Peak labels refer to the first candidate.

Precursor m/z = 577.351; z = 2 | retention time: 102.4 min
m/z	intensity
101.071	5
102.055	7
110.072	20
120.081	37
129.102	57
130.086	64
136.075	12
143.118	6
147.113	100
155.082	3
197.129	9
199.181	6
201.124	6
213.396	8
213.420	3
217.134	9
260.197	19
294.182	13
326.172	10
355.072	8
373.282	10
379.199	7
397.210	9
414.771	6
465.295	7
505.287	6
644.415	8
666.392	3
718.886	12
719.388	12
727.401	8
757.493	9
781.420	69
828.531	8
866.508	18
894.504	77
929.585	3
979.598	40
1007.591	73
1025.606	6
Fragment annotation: 101.071 is immonium Q | 129.102 is y1-H2O | 130.086 is y1-NH3 | 147.113 is y1 | 197.129 is a2 | 260.197 is y2 | 326.172 is b3 | 373.282 is y3 | 379.199 is b4-H2O | 397.210 is b4 | 414.771 is y7++ | 465.295 is y8++ | 644.415 is y5 | 666.392 is b6 | 757.493 is y6 | 781.420 is b7 | 828.531 is y7 | 866.508 is a8 | 894.504 is b8 | 929.585 is y8 | 979.598 is a9 | 1007.591 is b9
Best hit: (-17.03)-QLTALRDLIK
Reliability: almost certain, 99%
Intensity explained: 77%
Protein match: Arf-GAP with SH3 domain, ANK repeat and PH domain-containing protein 1 (Asap1, Q9QWY8)
Residues: 285-294
Neutral mass: 1152.687 Da
Stretches of unproven order: Q1-L2

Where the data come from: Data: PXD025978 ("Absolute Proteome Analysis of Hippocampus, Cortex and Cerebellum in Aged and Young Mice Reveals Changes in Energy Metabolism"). The sample was obtained from Mus musculus. Label-free total protein approach proteomics comparing young (1 month) and aged (22 month) mouse brains. Hippocampus, frontal cortex and cerebellum from five animals per age group were analysed to assess age-related changes in energy metabolism and neurotransmission proteins. Sample conditions: strain: C57BL/10J; extract: SDS lysate, MED FASP LysC and trypsin digest. The protease here was trypsin. Setup: Q Exactive HF, HCD.